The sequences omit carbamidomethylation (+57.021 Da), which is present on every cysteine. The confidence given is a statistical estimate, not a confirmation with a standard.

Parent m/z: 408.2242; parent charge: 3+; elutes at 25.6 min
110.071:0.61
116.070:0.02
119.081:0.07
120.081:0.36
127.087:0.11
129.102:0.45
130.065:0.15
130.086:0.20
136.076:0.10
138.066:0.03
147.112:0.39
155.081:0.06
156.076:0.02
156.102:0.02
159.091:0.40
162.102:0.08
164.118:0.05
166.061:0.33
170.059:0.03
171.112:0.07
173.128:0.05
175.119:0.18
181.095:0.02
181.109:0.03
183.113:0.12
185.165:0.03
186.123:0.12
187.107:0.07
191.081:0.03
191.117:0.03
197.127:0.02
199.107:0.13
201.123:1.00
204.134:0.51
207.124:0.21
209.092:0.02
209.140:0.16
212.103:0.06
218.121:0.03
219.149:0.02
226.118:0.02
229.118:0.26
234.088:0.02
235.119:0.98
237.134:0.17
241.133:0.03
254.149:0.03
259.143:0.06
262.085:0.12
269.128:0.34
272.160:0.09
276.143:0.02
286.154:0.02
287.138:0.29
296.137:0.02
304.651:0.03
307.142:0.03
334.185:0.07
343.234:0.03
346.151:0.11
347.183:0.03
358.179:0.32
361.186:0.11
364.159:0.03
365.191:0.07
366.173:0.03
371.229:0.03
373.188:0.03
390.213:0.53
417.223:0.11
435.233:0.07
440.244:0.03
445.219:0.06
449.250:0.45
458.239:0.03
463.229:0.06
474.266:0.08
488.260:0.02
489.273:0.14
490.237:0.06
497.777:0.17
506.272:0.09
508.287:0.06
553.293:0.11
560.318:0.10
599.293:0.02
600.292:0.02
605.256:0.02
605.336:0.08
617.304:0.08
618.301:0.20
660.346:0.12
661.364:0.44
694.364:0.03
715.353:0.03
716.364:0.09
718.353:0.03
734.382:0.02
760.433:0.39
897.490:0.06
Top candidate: VEPHVTAVWGK 99%
Formula: C57H87N15O15
Error: +0.1 ppm
Intensity explained: 65%
Observed mass: 1221.651 Da
Order taken from the database: V1-E2
Marked peaks: immonium H 110.071, y1-H2O 129.102, y1-NH3 130.086, y1 147.112, immonium W 159.091, int AV 171.112, y2-H2O 186.123, y2-NH3 187.107, a2 201.123, y2 204.134, int PH-CO 207.124, int HV-CO 209.140, b2 229.118, int PH 235.119, int HV 237.134, int VTA-H2O 254.149, int VTA 272.160, int VW 286.154, int PHV 334.185, int EPH-H2O 346.151, int EPH 364.159, int VTAV 371.229, y3-NH3 373.188, y3 390.213, a4 435.233, y8-H2O++ 440.244, b4-H2O 445.219, y8++ 449.250, int TAVW 458.239, b4 463.229, y9++ 497.777, int PHVTA 506.272, y10-H2O++ 553.293, y5 560.318, int PHVTAV 605.336, y6 661.364, b7-H2O 716.364, b7 734.382, y7 760.433, y8 897.490

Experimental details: The sample material stems from Homo sapiens. Conditions of this sample: material: urine; clinical group: healthy; extract: protein fraction (ultrafiltration retentate, digested); fraction: fraction 6; method: LC-MS/MS, Q Exactive. The fragmentation method was HCD.